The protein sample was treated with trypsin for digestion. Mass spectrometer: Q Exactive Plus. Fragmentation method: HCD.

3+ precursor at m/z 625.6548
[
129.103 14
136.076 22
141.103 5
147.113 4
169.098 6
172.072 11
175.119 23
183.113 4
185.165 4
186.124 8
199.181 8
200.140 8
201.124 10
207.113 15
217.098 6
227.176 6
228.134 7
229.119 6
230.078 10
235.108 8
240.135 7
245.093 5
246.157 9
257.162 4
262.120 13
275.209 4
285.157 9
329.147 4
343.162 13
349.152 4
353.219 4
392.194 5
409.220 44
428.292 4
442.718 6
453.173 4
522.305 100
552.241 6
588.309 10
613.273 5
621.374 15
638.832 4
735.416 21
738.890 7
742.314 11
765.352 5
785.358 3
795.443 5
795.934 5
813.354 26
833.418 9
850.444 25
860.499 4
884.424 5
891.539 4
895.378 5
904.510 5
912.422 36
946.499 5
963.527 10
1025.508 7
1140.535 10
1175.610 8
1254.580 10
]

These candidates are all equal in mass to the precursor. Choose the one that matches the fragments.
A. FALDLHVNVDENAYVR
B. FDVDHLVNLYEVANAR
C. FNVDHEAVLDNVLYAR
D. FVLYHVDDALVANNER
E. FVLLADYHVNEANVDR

FNVDHEAVLDNVLYAR, option C. Matched b and y ion counts: 1 for A, 2 for B, 16 for C, 1 for D and 1 for E.

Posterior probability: 0.99
Peaks accounted for:
m/z 522.31: y4
m/z 409.22: y3
m/z 912.42: b8
m/z 813.35: b7
m/z 850.44: y7
m/z 175.12: y1
m/z 136.08: Y immonium
m/z 735.42: y6
m/z 621.37: y5
m/z 207.11: internal YA-CO
m/z 262.12: b2
m/z 343.16: internal LDN
m/z 742.31: b6
m/z 1140.54: b10
m/z 230.08: internal DN
m/z 1254.58: b11
m/z 201.12: internal LD-CO
m/z 963.53: y8
m/z 246.16: y2
m/z 833.42: y7-NH3
m/z 235.11: internal YA
m/z 1025.51: b9
m/z 229.12: internal LD
m/z 613.27: b5
m/z 884.42: a8
m/z 946.50: y8-NH3
m/z 392.19: y3-NH3
m/z 245.09: b2-NH3
m/z 329.15: internal NVD
m/z 453.17: internal DHEA
m/z 785.36: a7